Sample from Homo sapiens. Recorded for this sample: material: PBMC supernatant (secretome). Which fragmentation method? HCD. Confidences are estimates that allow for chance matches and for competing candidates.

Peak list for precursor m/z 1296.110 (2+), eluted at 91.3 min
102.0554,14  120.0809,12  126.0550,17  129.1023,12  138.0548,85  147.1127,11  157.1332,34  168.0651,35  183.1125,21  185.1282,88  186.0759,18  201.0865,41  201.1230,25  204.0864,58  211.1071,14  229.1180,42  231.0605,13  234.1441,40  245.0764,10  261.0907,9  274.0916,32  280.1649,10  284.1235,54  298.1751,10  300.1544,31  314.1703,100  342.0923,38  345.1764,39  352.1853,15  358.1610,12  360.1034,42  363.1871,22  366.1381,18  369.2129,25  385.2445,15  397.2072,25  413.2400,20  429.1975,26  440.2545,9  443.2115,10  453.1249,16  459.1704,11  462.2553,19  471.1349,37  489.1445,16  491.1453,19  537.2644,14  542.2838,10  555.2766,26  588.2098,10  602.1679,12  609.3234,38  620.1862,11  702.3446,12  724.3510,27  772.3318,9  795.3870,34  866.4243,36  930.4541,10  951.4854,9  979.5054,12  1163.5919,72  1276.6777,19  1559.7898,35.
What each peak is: 147.1127 -> y_1 | 234.1441 -> y_2 | 363.1871 -> y_3 | 462.2553 -> y_4 | 609.3234 -> y_5 | 724.3510 -> y_6 | 795.3870 -> y_7 | 866.4243 -> y_8 | 979.5054 -> y_9 | 1163.5919 -> y_11 | 1276.6777 -> y_12 | 1559.7898 -> y_15 | 185.1282 -> b_2 | 314.1703 -> b_3 | 413.2400 -> b_4 | 542.2838 -> b_5 | 772.3318 -> b_7 | 129.1023 -> y_1-H2O | 345.1764 -> y_3-H2O | 157.1332 -> a_2 | 385.2445 -> a_4 | 183.1125 -> int(SL-H2O) | 201.0865 -> int(AE) | 201.1230 -> int(SL) | 211.1071 -> int(EV-H2O) | 229.1180 -> int(EV) | 231.0605 -> int(N[Deamidated]D) | 245.0764 -> int(EN[Deamidated]) | 261.0907 -> int(EM) | 280.1649 -> int(LPS-H2O) | 284.1235 -> int(PAD) | 298.1751 -> int(LPS) | 300.1544 -> int(AEV) | 342.0923 -> int(EN[Deamidated]D-H2O) | 358.1610 -> int(EVE) | 360.1034 -> int(EN[Deamidated]D) | 369.2129 -> int(PSLA) | 397.2072 -> int(PADL) | 429.1975 -> int(AEVE) | 459.1704 -> int(VEN[Deamidated]D) | 489.1445 -> int(EN[Deamidated]DE) | 491.1453 -> int(N[Deamidated]DEM) | 555.2766 -> int(PSLAAD) | 102.0554 -> immonium E | 120.0809 -> immonium F
Call: IAEVEN[Deamidated]DEMPADLPSLAADFVESK - probable
Elemental formula: C112H175N25O43S
Source protein: Albumin (ALB, P02768)
Residues: 314-337
Neutral mass: 2590.205 Da